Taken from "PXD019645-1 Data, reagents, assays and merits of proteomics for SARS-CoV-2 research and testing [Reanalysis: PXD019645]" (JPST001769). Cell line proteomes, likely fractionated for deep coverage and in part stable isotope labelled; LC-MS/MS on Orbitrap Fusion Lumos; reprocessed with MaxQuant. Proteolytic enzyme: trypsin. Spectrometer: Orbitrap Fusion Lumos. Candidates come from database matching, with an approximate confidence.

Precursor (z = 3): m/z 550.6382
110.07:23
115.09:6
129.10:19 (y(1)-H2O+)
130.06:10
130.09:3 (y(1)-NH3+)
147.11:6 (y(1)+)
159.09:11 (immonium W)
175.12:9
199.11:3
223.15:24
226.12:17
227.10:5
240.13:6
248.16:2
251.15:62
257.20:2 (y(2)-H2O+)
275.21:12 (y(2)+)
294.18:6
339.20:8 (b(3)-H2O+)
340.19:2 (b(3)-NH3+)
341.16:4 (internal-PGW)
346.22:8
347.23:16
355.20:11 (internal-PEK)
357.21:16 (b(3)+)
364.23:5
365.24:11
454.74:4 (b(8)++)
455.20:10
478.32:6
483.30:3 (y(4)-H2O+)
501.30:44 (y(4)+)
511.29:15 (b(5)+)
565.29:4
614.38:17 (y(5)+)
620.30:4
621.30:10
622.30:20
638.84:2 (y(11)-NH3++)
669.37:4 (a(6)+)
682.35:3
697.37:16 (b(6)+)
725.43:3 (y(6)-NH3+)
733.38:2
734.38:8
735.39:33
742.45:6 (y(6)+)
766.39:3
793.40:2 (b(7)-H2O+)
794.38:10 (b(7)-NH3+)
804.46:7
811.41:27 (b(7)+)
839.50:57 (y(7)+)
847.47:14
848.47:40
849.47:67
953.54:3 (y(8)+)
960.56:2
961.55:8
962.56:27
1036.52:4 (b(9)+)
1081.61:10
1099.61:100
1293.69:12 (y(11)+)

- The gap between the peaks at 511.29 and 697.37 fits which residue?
  The match is tryptophan (W): gap 186.08, residue mass 186.08.

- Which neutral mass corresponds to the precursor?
  A neutral mass of 1648.893 Da follows from (m/z − 1.00728) × 3.

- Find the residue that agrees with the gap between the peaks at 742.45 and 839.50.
  The step is 97.05; proline (P) has residue mass 97.05 and matches it.

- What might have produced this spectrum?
  KLDPGWNPQIPEKK, probability 98%

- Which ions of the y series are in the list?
  y1, y2, y4, y5, y6, y7, y8 and y11.

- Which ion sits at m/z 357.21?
  The ion observed at m/z 357.21 is b(3)+. It represents the first 3 residues (KLD), charge 1+.

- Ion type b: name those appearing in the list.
  b3, b5, b6, b7, b8 and b9.